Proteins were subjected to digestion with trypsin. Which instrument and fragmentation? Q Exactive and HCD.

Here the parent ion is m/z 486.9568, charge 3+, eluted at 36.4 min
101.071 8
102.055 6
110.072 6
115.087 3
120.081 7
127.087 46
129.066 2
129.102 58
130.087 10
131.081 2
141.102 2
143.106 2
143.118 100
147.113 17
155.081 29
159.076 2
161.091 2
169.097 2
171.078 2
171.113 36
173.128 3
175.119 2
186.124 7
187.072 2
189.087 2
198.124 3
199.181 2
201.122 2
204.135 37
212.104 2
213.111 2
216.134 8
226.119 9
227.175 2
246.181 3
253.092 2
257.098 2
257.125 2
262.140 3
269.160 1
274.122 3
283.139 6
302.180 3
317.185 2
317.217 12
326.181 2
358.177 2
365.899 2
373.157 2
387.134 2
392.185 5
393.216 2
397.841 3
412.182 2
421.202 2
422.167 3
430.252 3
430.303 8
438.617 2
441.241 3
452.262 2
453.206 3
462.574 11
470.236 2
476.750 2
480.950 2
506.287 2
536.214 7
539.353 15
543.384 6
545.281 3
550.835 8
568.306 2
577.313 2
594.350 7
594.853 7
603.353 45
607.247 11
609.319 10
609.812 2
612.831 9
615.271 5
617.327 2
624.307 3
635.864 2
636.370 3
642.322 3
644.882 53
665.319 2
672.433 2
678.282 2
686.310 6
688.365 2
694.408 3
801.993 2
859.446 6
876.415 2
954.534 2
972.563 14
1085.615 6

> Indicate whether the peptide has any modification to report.
No.

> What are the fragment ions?
147.113: y1, 204.135: y2, 317.217: y3, 430.303: y4, 543.384: y5, 672.433: y6, 972.563: y9, 550.835: y10 2+, 594.350: y11 2+, 644.882: y12 2+, 430.252: y12 3+, 694.408: y13 2+, 171.113: b2, 129.102: y1-H2O, 130.087: y1-NH3, 186.124: y2-H2O, 635.864: y12-H2O 2+, 636.370: y12-NH3 2+, 143.118: a2, 480.950: precursor-H2O 3+, 161.091: int(TS-CO), 171.078: int(TS-H2O), 173.128: int(VT-CO), 189.087: int(TS), 198.124: int(SK-H2O), 199.181: int(LL-CO), 201.122: int(VT), 216.134: int(SK), 227.175: int(LL), 102.055: Imm-E, 594.853: y11 2+ isotope

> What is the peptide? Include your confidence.
AVTSKGDKELLIGK
Conf.: 0.99
Alternative assignments: none